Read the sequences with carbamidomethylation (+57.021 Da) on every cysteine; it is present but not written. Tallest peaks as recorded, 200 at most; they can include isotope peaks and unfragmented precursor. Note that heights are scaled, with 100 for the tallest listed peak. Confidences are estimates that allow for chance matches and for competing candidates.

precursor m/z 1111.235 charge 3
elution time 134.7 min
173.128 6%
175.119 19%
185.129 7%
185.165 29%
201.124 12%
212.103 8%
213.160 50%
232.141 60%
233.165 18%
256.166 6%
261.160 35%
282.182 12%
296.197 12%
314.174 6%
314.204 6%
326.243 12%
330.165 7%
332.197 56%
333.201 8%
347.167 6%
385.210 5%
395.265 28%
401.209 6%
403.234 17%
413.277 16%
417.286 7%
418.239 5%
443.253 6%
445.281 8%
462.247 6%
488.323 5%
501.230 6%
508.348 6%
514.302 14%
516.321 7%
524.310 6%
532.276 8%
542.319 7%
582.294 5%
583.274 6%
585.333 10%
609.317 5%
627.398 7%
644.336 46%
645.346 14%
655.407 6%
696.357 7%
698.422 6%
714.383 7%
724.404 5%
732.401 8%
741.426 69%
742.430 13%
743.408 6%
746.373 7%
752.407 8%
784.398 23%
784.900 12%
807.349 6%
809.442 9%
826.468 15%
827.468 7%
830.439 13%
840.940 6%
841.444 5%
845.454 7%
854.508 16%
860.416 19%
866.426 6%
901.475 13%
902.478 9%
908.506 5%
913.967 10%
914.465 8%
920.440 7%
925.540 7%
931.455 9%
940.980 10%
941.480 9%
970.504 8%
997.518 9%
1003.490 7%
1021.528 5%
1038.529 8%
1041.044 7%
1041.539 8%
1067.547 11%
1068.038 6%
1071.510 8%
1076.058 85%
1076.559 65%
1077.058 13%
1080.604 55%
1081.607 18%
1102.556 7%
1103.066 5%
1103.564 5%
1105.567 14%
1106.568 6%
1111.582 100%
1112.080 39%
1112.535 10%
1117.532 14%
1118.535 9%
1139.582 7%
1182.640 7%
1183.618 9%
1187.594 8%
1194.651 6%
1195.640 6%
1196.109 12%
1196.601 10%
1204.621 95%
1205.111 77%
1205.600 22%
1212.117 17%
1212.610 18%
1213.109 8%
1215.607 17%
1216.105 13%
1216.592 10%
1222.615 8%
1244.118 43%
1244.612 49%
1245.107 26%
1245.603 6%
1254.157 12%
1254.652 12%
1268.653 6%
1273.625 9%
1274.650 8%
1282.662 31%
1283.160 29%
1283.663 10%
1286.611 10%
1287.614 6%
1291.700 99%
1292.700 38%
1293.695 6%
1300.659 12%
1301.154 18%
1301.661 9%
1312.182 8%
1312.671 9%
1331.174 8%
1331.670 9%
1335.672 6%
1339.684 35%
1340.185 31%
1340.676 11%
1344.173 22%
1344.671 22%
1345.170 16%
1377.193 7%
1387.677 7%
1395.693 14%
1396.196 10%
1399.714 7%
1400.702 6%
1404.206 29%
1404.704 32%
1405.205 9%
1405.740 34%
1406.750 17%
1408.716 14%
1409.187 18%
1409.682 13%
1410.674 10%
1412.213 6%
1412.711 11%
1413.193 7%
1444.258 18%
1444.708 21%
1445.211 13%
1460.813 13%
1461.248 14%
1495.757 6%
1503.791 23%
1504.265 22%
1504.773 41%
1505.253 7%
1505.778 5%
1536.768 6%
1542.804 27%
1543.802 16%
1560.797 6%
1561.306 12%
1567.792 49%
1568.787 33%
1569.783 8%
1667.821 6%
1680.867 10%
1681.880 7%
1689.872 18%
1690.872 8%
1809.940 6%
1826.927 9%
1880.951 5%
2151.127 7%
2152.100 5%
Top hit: LFALAESLGGYESLAELPAIM[Oxidation]THASVPEKDR 99%
Modified residues: oxidation on M21
Elemental formula: C148H235N37O48S
Monoisotopic mass: 3330.6806 Da
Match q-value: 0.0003
Protein: Cystathionine gamma-lyase (Cth, P18757)
Species: Rattus norvegicus
Observed mass: 3330.683 Da
Residues the ladder does not order: L1-F2, G10-Y11, P18-A19, P27-E28, K29-D30
Marked peaks:
175.119 → y1
233.165 → a2
256.166 → int ALA
261.160 → b2
282.182 → int LPA
314.174 → int LAE
330.165 → int ESL
332.197 → b3
333.201 → b3 isotope
385.210 → int ALAE
395.265 → int LPAI
401.209 → y3-NH3
403.234 → int FALA
417.286 → a4
418.239 → y3
445.281 → b4
488.323 → a5
516.321 → b5
644.336 → y5
714.383 → b7-H2O
732.401 → b7
743.408 → y6
784.398 → y14^2
784.900 → y14^2 isotope
830.439 → y7
840.940 → y15^2
841.444 → y15^2 isotope
901.475 → y8
902.478 → y8 isotope
940.980 → y17^2
941.480 → y17^2 isotope
997.518 → y18^2
1038.529 → y9
1041.044 → y19^2
1041.539 → y19^2 isotope
1105.567 → y20^2
1139.582 → y10
1212.117 → y23-CH4SO^2
1212.610 → y23-CH4SO^2 isotope
1213.109 → y23-CH4SO^2 2nd isotope
1215.607 → y22^2
1216.105 → y22^2 isotope
1222.615 → y11-CH4SO
1244.118 → y23^2
1244.612 → y23^2 isotope
1245.107 → y23^2 2nd isotope
1245.603 → y23^2 3rd isotope
1268.653 → y24-CH4SO^2
1286.611 → y11
1287.614 → y11 isotope
1300.659 → y24^2
1301.154 → y24^2 isotope
1301.661 → y24^2 2nd isotope
1312.182 → y25-CH4SO^2
1335.672 → b26-H2O^2
1344.173 → y25^2
1344.671 → y25^2 isotope
1345.170 → y25^2 2nd isotope
1399.714 → y12
1503.791 → y14-CH4SO
1567.792 → y14
1568.787 → y14 isotope
1569.783 → y14 2nd isotope
1680.867 → y15
1681.880 → y15 isotope
1809.940 → y16
1880.951 → y17

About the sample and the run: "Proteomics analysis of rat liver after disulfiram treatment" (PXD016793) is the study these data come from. The sample analysed here came from Rattus norvegicus. Sample details: strain: Sprague-Dawley; material: liver; treatment: none (standard diet alone); dose: 0 mg/kg body weight; medium: standard diet; time: 12 weeks. Proteins were cut into peptides with trypsin. Instrument: Q Exactive, HCD.